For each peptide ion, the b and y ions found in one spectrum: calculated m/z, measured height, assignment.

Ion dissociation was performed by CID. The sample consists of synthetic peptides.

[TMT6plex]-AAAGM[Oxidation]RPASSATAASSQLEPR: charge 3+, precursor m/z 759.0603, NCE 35
- 272.1717/50 <y2>
- 729.3890/17 <y6>
- 736.8706/33 <y15²⁺>
- 937.9832/17 <b18²⁺>
- 971.5294/33 <b8>
- 1002.5045/100 <b19²⁺>
- 1059.5430/33 <y10>

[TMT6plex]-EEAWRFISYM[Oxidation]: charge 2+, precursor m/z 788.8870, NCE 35
- 329.1166/6 <y2>
- 359.2128/12 <b1>
- 416.1486/6 <y3>
- 451.2401/10 <b5²⁺>
- 488.2554/16 <b2>
- 509.7444/2 <y7²⁺>
- 524.7743/10 <b6²⁺>
- 529.2327/4 <y4>
- 545.2629/12 <y8²⁺>
- 559.2925/18 <b3>
- 581.3163/20 <b7²⁺>
- 624.8323/25 <b8²⁺>
- 676.3011/14 <y5>
- 706.3640/73 <b9²⁺>
- 745.3718/100 <b4>
- 832.4022/6 <y6>
- 901.4730/8 <b5>
- 1018.4815/8 <y7>
- 1048.5414/4 <b6>
- 1089.5186/14 <y8>
- 1161.6254/8 <b7>
- 1218.5612/8 <y9>
- 1248.6575/6 <b8>
- 1411.7208/4 <b9>

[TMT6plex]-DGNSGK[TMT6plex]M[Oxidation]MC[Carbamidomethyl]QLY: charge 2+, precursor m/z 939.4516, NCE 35
- 345.1971/36 <b1>
- 402.2186/4 <b2>
- 509.2901/7 <b6²⁺>
- 516.2615/10 <b3>
- 582.8078/3 <b7²⁺>
- 583.2545/3 <y4>
- 603.2936/7 <b4>
- 638.3085/1 <y8²⁺>
- 648.3281/6 <b8²⁺>
- 660.3151/3 <b5>
- 681.8245/2 <y9²⁺>
- 714.2949/10 <y5>
- 728.3434/20 <b9²⁺>
- 738.8459/3 <y10²⁺>
- 767.3567/3 <y11²⁺>
- 792.3727/68 <b10²⁺>
- 848.9147/100 <b11²⁺>
- 861.3303/12 <y6>
- 1017.5729/13 <b6>
- 1164.6083/4 <b7>
- 1218.5883/3 <y7>
- 1275.6097/4 <y8>
- 1295.6488/5 <b8>
- 1362.6417/5 <y9>
- 1476.6847/2 <y10>
- 1533.7062/23 <y11>

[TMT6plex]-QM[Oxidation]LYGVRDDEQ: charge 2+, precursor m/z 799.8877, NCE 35
- 358.2288/9 <b1>
- 505.2642/3 <b2>
- 506.1729/2 <y4>
- 547.3049/5 <b7²⁺>
- 604.8184/23 <b8²⁺>
- 618.3483/3 <b3>
- 662.2740/100 <y5>
- 726.8531/49 <b10²⁺>
- 761.3424/2 <y6>
- 781.4116/7 <b4>
- 818.3639/8 <y7>
- 838.4330/2 <b5>
- 937.5015/8 <b6>
- 981.4272/8 <y8>
- 1094.5112/5 <y9>
- 1241.5466/3 <y10>
- 1452.6991/1 <b10>

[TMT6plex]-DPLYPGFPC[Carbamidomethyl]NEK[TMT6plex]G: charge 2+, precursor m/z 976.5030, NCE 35
- 345.1971/18 <b1>
- 433.2972/4 <y2>
- 442.2499/3 <b2>
- 467.2367/1 <y6²⁺>
- 555.3340/20 <b3>
- 562.3398/2 <y3>
- 617.8080/5 <y9²⁺>
- 676.3827/3 <y4>
- 699.3397/4 <y10²⁺>
- 718.3973/51 <b4>
- 804.4081/4 <y12²⁺>
- 815.4501/1 <b5>
- 836.4134/2 <y5>
- 872.4716/4 <b6>
- 933.4661/40 <y6>
- 938.9870/8 <b12²⁺>
- 1019.5400/12 <b7>
- 1080.5345/5 <y7>
- 1137.5560/6 <y8>
- 1234.6088/100 <y9>
- 1397.6721/9 <y10>
- 1519.7089/2 <b11>
- 1607.8090/19 <y12>

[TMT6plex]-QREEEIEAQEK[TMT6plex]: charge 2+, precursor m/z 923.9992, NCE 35
- 376.2757/42 <y1>
- 451.2325/6 <b5²⁺>
- 473.7740/3 <y6²⁺>
- 505.3183/16 <y2>
- 514.3299/16 <b2>
- 572.2958/6 <b7²⁺>
- 633.3769/13 <y3>
- 643.3725/26 <b3>
- 671.8436/16 <b9²⁺>
- 704.4140/100 <y4>
- 736.3649/10 <b10²⁺>
- 745.3884/10 <y10²⁺>
- 772.4151/39 <b4>
- 833.4566/32 <y5>
- 901.4577/65 <b5>
- 946.5406/48 <y6>
- 1014.5417/23 <b6>
- 1075.5833/42 <y7>
- 1143.5844/71 <b7>
- 1204.6259/23 <y8>
- 1214.6215/10 <b8>
- 1333.6685/16 <y9>
- 1342.6801/19 <b9>
- 1471.7227/39 <b10>
- 1489.7695/29 <y10>

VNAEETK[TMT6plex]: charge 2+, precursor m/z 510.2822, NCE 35
- 214.1186/28 <b2>
- 285.1557/20 <b3>
- 368.2079/4 <y4²⁺>
- 376.2757/100 <y1>
- 403.7265/12 <y5²⁺>
- 414.1983/38 <b4>
- 460.7480/22 <y6²⁺>
- 477.3234/100 <y2>
- 543.2409/30 <b5>
- 606.3660/84 <y3>
- 644.2886/18 <b6>
- 735.4086/39 <y4>
- 806.4457/48 <y5>

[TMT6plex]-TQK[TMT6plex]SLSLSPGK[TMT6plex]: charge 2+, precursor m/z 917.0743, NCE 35
- 376.2757/100 <y1>
- 433.2972/12 <y2>
- 459.2765/6 <b2>
- 530.3500/100 <y3>
- 552.3448/12 <b6²⁺>
- 608.8869/6 <b7²⁺>
- 617.3820/71 <y4>
- 652.4030/18 <b8²⁺>
- 687.9397/24 <y9²⁺>
- 729.4401/71 <b10²⁺>
- 730.4661/41 <y5>
- 751.9689/24 <y10²⁺>
- 816.5344/41 <b3>
- 817.4981/76 <y6>
- 930.5822/12 <y7>
- 1016.6505/35 <b5>
- 1017.6142/35 <y8>
- 1103.6825/29 <b6>
- 1216.7666/53 <b7>
- 1303.7986/71 <b8>
- 1374.8721/12 <y9>
- 1457.8728/6 <b10>

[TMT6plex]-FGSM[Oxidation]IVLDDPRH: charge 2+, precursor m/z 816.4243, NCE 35
- 409.2306/76 <y3>
- 524.2576/2 <y4>
- 738.8895/5 <b11²⁺>
- 752.3686/3 <y6>
- 781.4116/1 <b5>
- 880.4800/2 <b6>
- 993.5640/2 <b7>
- 1108.5909/11 <b8>
- 1223.6179/100 <b9>
- 1476.7719/2 <b11>

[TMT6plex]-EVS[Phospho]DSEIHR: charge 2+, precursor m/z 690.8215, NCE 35
- 277.6559/3 <y4²⁺>
- 312.1779/18 <y2>
- 359.2128/25 <b1>
- 378.6854/3 <y6²⁺>
- 425.2619/67 <y3>
- 458.2812/24 <b2>
- 462.1846/4 <y7²⁺>
- 511.7188/5 <y8²⁺>
- 554.3045/29 <y4>
- 603.7657/17 <b8²⁺>
- 625.2796/15 <b3>
- 740.3065/100 <b4>
- 756.3635/52 <y6>
- 827.3386/7 <b5>
- 923.3619/11 <y7>
- 956.3812/13 <b6>
- 1022.4302/5 <y8>
- 1069.4652/22 <b7>
- 1206.5242/22 <b8>